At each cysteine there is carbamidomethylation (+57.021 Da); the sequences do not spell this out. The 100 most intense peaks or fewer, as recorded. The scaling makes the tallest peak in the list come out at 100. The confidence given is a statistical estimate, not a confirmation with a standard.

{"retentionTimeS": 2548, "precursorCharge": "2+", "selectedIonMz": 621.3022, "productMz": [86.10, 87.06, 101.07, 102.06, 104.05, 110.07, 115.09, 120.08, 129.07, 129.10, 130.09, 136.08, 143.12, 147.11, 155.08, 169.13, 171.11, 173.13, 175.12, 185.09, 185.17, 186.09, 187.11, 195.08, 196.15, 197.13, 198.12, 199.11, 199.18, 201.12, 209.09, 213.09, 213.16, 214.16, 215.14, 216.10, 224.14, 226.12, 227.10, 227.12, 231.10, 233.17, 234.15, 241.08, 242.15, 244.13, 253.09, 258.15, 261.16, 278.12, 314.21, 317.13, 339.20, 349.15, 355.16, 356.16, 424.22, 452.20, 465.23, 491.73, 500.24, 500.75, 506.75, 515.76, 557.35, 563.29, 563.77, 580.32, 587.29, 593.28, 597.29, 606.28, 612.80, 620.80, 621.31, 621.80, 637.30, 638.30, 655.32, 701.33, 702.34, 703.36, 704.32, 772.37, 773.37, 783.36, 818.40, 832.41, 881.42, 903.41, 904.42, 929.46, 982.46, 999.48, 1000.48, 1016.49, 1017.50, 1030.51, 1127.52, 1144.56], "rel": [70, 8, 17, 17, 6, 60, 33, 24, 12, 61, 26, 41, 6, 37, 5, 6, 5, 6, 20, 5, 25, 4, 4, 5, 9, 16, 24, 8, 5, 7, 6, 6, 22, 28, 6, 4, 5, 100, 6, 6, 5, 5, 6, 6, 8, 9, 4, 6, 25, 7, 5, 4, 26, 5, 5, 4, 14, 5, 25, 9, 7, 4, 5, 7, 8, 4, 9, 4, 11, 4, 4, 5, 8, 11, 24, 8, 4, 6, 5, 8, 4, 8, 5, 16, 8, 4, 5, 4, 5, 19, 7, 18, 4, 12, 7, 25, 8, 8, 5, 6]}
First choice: PQLMANYYNK
Probability: 99%
Other candidates: nothing close
Bonds covered: 9 of 9; Taxon: Homo sapiens; Neutral mass: 1240.590 Da
Matched peaks: imm. L/I (86.10); imm. N (87.06); imm. Q (101.07); imm. M (104.05); y1-H2O (129.10); y1-NH3 (130.09); imm. Y (136.08); y1 (147.11); int. AN (186.09); a2 (198.12); b2-NH3 (209.09); int. QL-CO (214.16); b2 (226.12); b2 13C (227.12); int. QL (242.15); y2-NH3 (244.13); y2 (261.16); int. NY (278.12); int. MAN (317.13); b3 (339.20); int. ANY (349.15); y3 (424.22); y7++ (452.20); y4 (587.29); prec-NH3++ (612.80); prec++ (621.31); b6-NH3 (638.30); b6 (655.32); y5 (701.33); y6 (772.37); y6 13C (773.37); b7 (818.40); y7 (903.41); y7 13C (904.42); y8 (1016.49); y8 13C (1017.50); y9-NH3 (1127.52); y9 (1144.56)

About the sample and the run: The sample was prepared from Homo sapiens. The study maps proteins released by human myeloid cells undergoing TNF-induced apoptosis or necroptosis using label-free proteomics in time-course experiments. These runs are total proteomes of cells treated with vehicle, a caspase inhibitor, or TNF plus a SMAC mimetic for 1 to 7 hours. Recorded for this sample: time: 1 h; method: label-free. The sample was digested using trypsin. Ions fragmented via HCD.